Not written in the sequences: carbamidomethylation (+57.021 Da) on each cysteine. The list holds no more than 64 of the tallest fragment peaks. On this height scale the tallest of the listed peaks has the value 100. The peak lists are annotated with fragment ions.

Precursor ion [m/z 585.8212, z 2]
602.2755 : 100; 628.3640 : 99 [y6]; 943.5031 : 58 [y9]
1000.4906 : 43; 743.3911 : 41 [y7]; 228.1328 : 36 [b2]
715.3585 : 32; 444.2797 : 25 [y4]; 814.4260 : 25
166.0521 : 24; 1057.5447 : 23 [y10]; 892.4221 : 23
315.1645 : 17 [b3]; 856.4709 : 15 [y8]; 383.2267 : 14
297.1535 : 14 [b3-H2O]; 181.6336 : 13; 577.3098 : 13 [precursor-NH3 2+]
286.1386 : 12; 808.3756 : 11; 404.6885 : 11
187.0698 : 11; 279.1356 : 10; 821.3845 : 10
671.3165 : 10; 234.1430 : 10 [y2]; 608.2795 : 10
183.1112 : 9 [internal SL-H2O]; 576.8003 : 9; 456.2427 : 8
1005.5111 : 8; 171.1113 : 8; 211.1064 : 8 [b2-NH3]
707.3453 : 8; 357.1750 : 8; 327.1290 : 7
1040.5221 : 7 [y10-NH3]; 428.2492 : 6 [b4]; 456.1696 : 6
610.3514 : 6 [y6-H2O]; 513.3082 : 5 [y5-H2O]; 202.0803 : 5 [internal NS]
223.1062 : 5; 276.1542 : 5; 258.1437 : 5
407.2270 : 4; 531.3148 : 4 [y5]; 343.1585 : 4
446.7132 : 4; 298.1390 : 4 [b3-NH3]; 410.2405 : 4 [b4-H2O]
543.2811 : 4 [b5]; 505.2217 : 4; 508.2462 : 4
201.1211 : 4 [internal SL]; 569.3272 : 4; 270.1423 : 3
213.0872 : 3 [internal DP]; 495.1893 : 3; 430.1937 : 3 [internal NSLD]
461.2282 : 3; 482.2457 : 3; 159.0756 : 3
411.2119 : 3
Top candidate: INSLDPSPISK
How sure: high
Mass error: -1.2 ppm
Explained intensity: 47%
Bond coverage: 8 of 10
From protein: Vacuole transporter chaperone complex subunit 5 (VTC5, P38966)
Observed mass: 1169.628 Da
Residues whose order the peaks leave open: P8-I9, S10-K11

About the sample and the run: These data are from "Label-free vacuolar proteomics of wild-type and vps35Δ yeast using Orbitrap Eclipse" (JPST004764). The sample comes from Saccharomyces cerevisiae. The enzyme used for digestion was trypsin. The measurements used Orbitrap Eclipse as the mass spectrometer and HCD for fragmentation.